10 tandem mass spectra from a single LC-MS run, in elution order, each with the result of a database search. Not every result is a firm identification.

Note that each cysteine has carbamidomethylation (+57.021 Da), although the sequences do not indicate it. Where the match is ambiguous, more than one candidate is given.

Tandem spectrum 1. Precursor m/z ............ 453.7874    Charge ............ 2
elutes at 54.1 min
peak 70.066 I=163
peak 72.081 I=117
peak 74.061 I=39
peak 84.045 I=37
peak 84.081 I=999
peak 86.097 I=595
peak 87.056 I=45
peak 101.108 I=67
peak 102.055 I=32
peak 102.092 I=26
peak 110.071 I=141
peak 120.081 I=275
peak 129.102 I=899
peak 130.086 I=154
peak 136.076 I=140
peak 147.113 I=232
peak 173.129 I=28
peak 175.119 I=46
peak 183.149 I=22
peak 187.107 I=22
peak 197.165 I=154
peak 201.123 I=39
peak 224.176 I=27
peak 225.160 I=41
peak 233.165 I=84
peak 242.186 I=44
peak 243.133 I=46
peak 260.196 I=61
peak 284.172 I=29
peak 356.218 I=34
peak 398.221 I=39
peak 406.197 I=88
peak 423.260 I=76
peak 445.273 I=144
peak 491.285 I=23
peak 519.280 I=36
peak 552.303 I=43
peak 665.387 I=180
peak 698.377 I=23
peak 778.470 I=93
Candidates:
#1 KILEYLK | 0.99
Modified residues: none
Bond coverage: 6 of 6
Measured neutral mass: 905.560 Da
Order not shown by the fragments: none
Explained peaks:
y1 147.11
y2 260.20
y3 423.26
y4 552.30
y5 665.39
y6 778.47
b2 242.19
y1-H2O 129.10
y1-NH3 130.09
b2-H2O 224.18
b2-NH3 225.16
a1 101.11
precursor-NH3^2+ 445.27
ILE internal 356.22
LEY internal 406.20
ILEY internal 519.28
Imm-E-H2O 84.05
Imm-K-NH3 84.08
Imm-L/I 86.10
Imm-E 102.06
Imm-Y 136.08

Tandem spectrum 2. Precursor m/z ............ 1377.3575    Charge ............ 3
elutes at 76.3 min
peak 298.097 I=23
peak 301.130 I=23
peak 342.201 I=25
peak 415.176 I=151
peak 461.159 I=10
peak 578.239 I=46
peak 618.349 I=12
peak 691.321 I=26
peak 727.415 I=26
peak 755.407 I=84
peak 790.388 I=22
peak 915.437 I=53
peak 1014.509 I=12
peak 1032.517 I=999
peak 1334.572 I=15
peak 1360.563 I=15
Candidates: unassigned
Measured neutral mass: 4129.051 Da

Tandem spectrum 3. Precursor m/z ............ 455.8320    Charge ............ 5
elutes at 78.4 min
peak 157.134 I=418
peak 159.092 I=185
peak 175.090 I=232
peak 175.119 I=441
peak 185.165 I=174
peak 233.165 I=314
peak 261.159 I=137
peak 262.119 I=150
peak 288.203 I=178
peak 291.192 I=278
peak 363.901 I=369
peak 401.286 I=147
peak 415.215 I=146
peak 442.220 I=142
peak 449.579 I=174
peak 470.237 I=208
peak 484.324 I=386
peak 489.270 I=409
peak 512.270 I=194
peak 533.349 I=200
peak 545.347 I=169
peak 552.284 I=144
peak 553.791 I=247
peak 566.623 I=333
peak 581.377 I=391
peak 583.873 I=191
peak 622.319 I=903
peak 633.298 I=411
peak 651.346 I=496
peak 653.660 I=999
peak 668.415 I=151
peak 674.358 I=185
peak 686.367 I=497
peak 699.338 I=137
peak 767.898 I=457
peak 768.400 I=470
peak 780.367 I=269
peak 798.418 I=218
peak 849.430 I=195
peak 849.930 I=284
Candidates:
#1 MAIGGFYYKHEFRPSAPFR via the M+1 peak | 0.99
Modified residues: none
Bond coverage: 8 of 18
Measured neutral mass: 2274.124 Da (M+1 peak)
Order not shown by the fragments: M1-I3, G4-Y7, F12-R13, P14-F18
Explained peaks:
y1 175.12
y6 674.36
y8^2+ 489.27
y9^2+ 553.79
y10^2+ 622.32
y10^3+ 415.22
y11^2+ 686.37
y12^2+ 767.90
y12^3+ 512.27
y16^3+ 653.66
a2 175.09
GGF internal 262.12
y12^2+ iso1 768.40

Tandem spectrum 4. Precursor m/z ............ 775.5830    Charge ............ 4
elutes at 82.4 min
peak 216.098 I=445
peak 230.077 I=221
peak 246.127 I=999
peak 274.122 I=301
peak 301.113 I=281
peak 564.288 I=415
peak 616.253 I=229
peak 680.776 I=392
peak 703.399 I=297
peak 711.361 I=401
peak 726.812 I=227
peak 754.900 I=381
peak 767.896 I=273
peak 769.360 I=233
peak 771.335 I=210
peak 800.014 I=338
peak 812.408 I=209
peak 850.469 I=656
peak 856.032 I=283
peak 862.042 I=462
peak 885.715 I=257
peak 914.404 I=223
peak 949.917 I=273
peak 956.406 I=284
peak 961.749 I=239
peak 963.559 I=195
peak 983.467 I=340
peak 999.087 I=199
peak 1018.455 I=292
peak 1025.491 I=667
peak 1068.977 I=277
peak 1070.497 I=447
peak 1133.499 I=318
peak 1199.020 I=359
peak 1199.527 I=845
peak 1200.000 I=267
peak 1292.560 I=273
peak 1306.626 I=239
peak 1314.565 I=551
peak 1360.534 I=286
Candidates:
#1 NTDNAWMETHAVNYHDESGNTFNQFR via the M+1 peak | 0.95
Modified residues: none
Bond coverage: 13 of 25
Measured neutral mass: 3098.303 Da (M+1 peak)
Order not shown by the fragments: N1-T2, D3-W6, V12-H15, D16-E17, G19-N20, N23-R26
Explained peaks:
y4 564.29
y5 711.36
y6 812.41
y8 983.47
y9 1070.50
y11 1314.57
y15^2+ 914.40
y16^2+ 949.92
y17^2+ 1018.46
y18^2+ 1068.98
y19^2+ 1133.50
y20^2+ 1199.02
y24^3+ 961.75
b2 216.10
DNA internal 301.11
y20^2+ iso1 1199.53

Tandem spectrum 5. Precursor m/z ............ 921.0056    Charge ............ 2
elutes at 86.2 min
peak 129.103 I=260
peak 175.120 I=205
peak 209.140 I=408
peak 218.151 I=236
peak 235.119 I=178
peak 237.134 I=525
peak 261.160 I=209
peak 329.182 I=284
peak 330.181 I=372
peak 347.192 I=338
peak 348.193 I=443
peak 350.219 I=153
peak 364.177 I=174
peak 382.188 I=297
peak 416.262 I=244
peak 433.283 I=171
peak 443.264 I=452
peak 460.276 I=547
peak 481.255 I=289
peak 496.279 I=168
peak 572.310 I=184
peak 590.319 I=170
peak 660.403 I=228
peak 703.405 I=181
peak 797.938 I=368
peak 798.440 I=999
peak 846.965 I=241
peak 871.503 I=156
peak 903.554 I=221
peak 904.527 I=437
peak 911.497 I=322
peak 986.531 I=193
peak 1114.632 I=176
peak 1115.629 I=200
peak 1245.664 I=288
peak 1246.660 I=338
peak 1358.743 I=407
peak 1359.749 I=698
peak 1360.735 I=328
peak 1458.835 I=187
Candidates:
#1 FPHVIMKDNVIEGLAR via the M+2 peak | 0.99
Modified residues: none
Bond coverage: 9 of 15
Measured neutral mass: 1839.997 Da (M+2 peak)
Order not shown by the fragments: F1-P2, N9-E12, G13-A15
Explained peaks:
y1 175.12
y4 416.26
y8 871.50
y9 986.53
y10 1114.63
y11 1245.66
y12 1358.74
y14^2+ 797.94
b3 382.19
b4 481.26
b3-H2O 364.18
precursor-NH3^2+ 911.50
HVI internal 350.22
y14^2+ iso1 798.44
y10 iso1 1115.63
y11 iso1 1246.66
y12 iso1 1359.75

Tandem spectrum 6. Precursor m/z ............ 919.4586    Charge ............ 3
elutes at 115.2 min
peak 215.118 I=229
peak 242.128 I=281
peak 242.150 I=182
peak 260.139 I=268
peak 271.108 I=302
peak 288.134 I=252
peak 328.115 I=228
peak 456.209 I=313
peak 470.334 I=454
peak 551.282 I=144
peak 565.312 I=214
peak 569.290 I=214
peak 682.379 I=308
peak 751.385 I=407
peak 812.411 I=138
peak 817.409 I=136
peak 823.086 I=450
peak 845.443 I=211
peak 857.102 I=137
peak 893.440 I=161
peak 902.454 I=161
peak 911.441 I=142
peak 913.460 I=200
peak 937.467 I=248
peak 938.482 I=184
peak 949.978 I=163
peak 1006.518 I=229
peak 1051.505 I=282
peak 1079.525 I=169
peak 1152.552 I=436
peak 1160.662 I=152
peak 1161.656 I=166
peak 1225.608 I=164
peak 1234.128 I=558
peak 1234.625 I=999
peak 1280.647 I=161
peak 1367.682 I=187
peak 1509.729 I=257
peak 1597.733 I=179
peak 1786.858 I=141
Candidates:
#1 WTPDDKLLYINDKTNWWNLYR via the M+2 peak | 0.99
Modified residues: none
Bond coverage: 11 of 20
Measured neutral mass: 2755.354 Da (M+2 peak)
Order not shown by the fragments: W1-T2, P3-K6, Y9-I10, N11-D12, N18-R21
Explained peaks:
y4 565.31
y5 751.39
y6 937.47
y7 1051.51
y8 1152.55
y9 1280.65
y11 1509.73
y13^2+ 893.44
y14^2+ 949.98
y15^2+ 1006.52
y19^2+ 1234.13
y19^3+ 823.09
b2 288.13
y19-NH3^2+ 1225.61
a2 260.14
PDD internal 328.12
PDDK internal 456.21
PDDKL internal 569.29
PDDKLL internal 682.38
y19^2+ iso1 1234.63

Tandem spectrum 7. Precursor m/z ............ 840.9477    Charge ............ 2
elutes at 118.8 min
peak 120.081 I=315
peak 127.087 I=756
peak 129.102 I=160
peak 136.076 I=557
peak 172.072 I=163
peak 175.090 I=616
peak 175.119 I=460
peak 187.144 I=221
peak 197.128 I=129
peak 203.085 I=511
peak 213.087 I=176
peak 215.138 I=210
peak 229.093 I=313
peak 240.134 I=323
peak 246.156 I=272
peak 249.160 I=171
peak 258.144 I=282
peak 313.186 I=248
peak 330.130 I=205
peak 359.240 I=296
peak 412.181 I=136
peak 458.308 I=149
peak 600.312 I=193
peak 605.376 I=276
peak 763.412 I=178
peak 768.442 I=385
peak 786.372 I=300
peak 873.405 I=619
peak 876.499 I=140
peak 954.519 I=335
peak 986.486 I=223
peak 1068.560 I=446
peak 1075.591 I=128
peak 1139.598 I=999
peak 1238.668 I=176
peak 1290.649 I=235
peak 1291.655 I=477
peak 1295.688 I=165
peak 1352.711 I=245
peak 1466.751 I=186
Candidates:
#1 ITNGGVANWYFVLAR | 0.99
Modified residues: none
Bond coverage: 13 of 14
Measured neutral mass: 1679.881 Da
Order not shown by the fragments: I1-T2
Explained peaks:
y1 175.12
y2 246.16
y3 359.24
y4 458.31
y5 605.38
y6 768.44
y7 954.52
y8 1068.56
y9 1139.60
y10 1238.67
y11 1295.69
y12 1352.71
y13 1466.75
b2 215.14
b2-H2O 197.13
a2 187.14
NG internal 172.07
NGG internal 229.09
Imm-F 120.08
Imm-Y 136.08

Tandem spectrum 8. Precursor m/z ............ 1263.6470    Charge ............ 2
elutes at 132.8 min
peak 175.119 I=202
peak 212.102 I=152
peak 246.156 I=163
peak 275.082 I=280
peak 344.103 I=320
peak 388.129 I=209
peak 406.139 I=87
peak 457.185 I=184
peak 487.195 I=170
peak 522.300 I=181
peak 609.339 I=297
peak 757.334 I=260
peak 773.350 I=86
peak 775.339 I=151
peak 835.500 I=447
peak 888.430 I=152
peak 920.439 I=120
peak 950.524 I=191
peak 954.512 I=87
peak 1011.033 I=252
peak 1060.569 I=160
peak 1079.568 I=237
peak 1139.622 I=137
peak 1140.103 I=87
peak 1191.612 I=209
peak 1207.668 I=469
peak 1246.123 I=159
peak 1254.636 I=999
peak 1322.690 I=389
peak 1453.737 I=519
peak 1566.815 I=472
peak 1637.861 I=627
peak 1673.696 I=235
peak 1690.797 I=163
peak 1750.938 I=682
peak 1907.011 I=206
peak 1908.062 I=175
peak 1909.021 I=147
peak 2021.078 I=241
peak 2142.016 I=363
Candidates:
#1 CSGTVNGVLALMDKEDLLSYIAR via the M+1 peak | 0.99
Modified residues: only the fixed ones
Bond coverage: 17 of 22
Measured neutral mass: 2525.279 Da (M+1 peak)
Order not shown by the fragments: C1-S2, G3-T4, G7-V8, Y20-I21
Explained peaks:
y1 175.12
y2 246.16
y4 522.30
y5 609.34
y7 835.50
y8 950.52
y9 1079.57
y10 1207.67
y11 1322.69
y12 1453.74
y13 1566.82
y14 1637.86
y15 1750.94
y17 1907.01
y18 2021.08
y18^2+ 1011.03
y19^2+ 1060.57
y21^2+ 1139.62
b4 406.14
b8 775.34
b9 888.43
b16 1690.80
b4-H2O 388.13
b5-H2O 487.20
b8-H2O 757.33
precursor-NH3^2+ 1254.64

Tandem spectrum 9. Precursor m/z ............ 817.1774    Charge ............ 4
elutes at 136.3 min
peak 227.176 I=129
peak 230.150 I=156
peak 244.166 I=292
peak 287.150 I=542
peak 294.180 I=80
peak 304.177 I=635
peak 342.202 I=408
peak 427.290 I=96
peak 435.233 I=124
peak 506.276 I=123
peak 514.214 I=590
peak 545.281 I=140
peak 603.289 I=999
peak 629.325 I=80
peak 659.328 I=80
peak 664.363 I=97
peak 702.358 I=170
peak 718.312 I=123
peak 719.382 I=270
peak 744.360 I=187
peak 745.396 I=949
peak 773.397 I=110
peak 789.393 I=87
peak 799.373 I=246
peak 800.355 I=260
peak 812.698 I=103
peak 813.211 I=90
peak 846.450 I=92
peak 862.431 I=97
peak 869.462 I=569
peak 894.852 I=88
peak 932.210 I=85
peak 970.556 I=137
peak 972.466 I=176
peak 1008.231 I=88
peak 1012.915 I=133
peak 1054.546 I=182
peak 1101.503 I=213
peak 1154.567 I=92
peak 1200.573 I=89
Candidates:
#1 ILDIPVLATEHNPQGPLGPTVEDIDTSFFK via the M+2 peak | 0.85
Modified residues: none
Bond coverage: 8 of 29
Measured neutral mass: 3264.680 Da (M+2 peak)
Order not shown by the fragments: I4-T20, D23-I24, T26-F28, F29-K30
Explained peaks:
y2 294.18
y5 629.33
y6 744.36
y8 972.47
y9 1101.50
y10 1200.57
b2 227.18
b3 342.20

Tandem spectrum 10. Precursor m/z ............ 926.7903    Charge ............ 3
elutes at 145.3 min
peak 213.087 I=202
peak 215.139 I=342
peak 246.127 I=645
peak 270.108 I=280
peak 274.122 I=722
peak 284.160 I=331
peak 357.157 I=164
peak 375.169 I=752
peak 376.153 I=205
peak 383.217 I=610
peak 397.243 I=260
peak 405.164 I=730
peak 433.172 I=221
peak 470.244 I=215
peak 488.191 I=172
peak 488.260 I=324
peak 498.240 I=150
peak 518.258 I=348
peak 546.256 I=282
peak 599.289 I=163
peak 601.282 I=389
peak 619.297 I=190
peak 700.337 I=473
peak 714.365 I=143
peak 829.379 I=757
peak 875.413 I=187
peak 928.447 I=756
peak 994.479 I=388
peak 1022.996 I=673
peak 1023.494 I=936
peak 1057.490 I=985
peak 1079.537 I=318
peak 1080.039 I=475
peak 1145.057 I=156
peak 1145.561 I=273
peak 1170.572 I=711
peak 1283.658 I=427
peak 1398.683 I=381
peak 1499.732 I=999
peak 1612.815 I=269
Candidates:
#1 TICLMLGPDYITDLLEVETTDHAR via the M+2 peak | 0.99
Modified residues: only the fixed ones
Bond coverage: 18 of 23
Measured neutral mass: 2777.349 Da (M+2 peak)
Order not shown by the fragments: T1-I2, P8-Y10, H22-R24
Explained peaks:
y3 383.22
y4 498.24
y5 599.29
y6 700.34
y7 829.38
y8 928.45
y9 1057.49
y10 1170.57
y11 1283.66
y12 1398.68
y13 1499.73
y14 1612.82
y17^2+ 994.48
y18^2+ 1023.00
y19^2+ 1079.54
y20^2+ 1145.06
b2 215.14
b3 375.17
b5 619.30
b3-H2O 357.16
b4-H2O 470.24
b5-H2O 601.28
b6-H2O 714.37
PD internal 213.09
IC-CO internal 246.13
GPD internal 270.11
IC internal 274.12
PDY internal 376.15
CLM internal 405.16
GPDY internal 433.17
y18^2+ iso1 1023.49
y19^2+ iso1 1080.04
y20^2+ iso1 1145.56

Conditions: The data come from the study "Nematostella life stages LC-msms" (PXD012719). Sample origin: Nematostella vectensis. Protein cleavage by trypsin. Measured on Q Exactive (HCD).